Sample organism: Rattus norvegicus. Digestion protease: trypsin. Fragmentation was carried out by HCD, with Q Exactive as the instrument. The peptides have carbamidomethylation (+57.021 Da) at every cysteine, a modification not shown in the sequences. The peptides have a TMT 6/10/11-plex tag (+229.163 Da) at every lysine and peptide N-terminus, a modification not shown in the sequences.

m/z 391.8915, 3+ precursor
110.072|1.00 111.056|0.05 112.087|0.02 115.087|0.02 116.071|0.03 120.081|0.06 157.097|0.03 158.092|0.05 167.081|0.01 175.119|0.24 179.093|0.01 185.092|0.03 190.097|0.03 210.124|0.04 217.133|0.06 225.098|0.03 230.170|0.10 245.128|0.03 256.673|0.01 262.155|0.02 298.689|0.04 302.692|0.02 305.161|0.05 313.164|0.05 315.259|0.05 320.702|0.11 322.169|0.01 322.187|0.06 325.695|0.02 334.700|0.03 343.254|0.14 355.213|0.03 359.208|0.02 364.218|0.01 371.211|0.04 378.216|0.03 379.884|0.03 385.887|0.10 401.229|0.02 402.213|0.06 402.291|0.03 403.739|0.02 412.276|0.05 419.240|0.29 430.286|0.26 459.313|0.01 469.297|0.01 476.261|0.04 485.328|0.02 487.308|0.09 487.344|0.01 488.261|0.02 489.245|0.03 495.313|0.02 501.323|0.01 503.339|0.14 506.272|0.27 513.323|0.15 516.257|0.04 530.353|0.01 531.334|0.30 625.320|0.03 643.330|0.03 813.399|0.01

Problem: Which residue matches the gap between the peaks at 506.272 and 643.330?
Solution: The gap is 137.058, which matches histidine (H), residue mass 137.059.

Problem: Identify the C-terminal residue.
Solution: R = arginine.

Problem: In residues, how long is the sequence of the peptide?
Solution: Length: 8 residues.

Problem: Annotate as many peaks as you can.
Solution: 110.07 [imm. H]; 112.09 [imm. R-NH3]; 120.08 [imm. F]; 157.10 [int. SP-CO]; 158.09 [y1-NH3]; 167.08 [int. SP-H2O]; 175.12 [y1]; 185.09 [int. SP]; 210.12 [y3(2+)]; 225.10 [int. HS]; 230.17 [tag ion]; 245.13 [y4-NH3(2+)]; 305.16 [y2-NH3]; 313.16 [y5-H2O(2+)]; 315.26 [a1]; 322.17 [y5(2+)]; 322.19 [y2]; 325.70 [b4-H2O(2+)]; 334.70 [b4(2+)]; 343.25 [b1]; 378.22 [b5(2+)]; 385.89 [p-H2O(3+)]; 401.23 [y3-H2O]; 402.21 [y3-NH3]; 402.29 [a2]; 412.28 [b2-H2O]; 419.24 [y3]; 430.29 [b2]; 488.26 [y4-H2O]; 489.25 [y4-NH3]; 503.34 [a3]; 506.27 [y4]; 513.32 [b3-H2O]; 531.33 [b3]; 625.32 [y5-H2O]; 643.33 [y5]; 813.40 [y7-H2O]

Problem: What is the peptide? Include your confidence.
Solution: LSTHSPFR
Chance of being right: 99%

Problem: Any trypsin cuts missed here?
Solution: Zero missed sites.

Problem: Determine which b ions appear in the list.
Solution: b1, b2, b3, b4 and b5.

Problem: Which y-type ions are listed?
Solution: y1, y2, y3, y4 and y5.